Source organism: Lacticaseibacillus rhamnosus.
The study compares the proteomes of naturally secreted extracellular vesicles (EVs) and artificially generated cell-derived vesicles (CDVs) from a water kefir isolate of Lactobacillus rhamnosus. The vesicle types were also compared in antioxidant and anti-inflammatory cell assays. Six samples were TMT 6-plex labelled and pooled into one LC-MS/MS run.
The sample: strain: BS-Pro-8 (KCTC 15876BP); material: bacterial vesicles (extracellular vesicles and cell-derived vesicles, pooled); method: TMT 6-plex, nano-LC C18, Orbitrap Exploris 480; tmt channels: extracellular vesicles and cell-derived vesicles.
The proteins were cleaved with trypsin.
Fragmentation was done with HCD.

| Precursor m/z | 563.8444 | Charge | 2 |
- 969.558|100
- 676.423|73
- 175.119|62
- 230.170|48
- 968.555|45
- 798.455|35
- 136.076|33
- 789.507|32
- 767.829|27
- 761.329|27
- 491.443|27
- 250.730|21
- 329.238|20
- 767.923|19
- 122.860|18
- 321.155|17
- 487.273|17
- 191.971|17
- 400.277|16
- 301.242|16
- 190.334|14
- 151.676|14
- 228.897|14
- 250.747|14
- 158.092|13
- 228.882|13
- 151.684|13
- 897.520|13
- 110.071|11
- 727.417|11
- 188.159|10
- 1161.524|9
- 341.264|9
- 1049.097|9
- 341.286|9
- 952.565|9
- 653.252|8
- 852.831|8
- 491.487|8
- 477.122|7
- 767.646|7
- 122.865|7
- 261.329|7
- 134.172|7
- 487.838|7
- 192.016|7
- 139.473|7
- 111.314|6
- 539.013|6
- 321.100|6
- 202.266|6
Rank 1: (tmt)-VAYLLYR
Probability correct: 95%
Calculated monoisotopic mass: 1125.6749 Da | Precursor error: -0.6 ppm | Explained intensity: 40% | Bonds covered: 5 of 6 | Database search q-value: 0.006 | Observed mass: 1125.674 Da
Fragment annotation: immonium Y 136.076, y1-NH3 158.092, y1 175.119, tag ion 230.170, a1 301.242, y2-NH3 321.155, b1 329.238, b2 400.277, b4 676.423, y5 727.417, b5 789.507, y6 798.455, b6 952.565